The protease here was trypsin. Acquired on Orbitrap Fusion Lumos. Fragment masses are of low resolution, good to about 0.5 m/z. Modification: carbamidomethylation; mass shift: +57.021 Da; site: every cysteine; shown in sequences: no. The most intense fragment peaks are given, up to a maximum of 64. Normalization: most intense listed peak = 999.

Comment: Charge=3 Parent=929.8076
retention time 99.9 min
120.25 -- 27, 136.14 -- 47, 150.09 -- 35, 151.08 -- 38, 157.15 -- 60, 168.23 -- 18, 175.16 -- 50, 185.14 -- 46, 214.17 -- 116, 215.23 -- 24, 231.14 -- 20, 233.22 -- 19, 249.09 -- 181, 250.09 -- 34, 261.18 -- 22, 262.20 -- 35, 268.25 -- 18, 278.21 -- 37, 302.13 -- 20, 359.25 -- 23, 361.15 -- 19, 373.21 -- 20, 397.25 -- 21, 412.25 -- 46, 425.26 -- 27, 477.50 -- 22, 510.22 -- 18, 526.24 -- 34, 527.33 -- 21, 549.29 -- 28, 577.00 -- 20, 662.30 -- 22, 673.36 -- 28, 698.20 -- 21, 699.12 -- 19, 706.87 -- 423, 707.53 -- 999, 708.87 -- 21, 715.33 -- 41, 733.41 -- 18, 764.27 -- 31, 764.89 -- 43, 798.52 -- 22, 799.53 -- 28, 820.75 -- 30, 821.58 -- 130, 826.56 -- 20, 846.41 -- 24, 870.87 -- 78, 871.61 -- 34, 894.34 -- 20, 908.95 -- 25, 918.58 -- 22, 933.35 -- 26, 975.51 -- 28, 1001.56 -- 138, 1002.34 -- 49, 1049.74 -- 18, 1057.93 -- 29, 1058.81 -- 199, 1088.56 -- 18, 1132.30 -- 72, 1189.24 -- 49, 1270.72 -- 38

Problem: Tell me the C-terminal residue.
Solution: Arginine, symbol R.

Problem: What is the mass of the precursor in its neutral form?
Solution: By the relation M = (m/z − 1.00728) × 3, M is 2786.401 Da.

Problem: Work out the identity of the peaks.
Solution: [(175.16, "y1"), (798.52, "y7"), (577.00, "y10^2"), (706.87, "y12^2"), (249.09, "b2"), (412.25, "b3"), (526.24, "b4"), (673.36, "b5"), (157.15, "y1-18"), (231.14, "b2-18"), (120.25, "immonium F"), (136.14, "immonium Y")]

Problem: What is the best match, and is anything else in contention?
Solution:
1. TM[+15.9949]YNFNFNVLDPYVVRPVAVAWR 99%

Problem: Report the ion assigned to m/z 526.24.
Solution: Ion: b4. m/z: 526.24. Corresponds to the first 4 residues (TMYN), charge 1+.

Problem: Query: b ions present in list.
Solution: b2, b3, b4 and b5.

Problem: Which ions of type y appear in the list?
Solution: y1, y7, y10 and y12.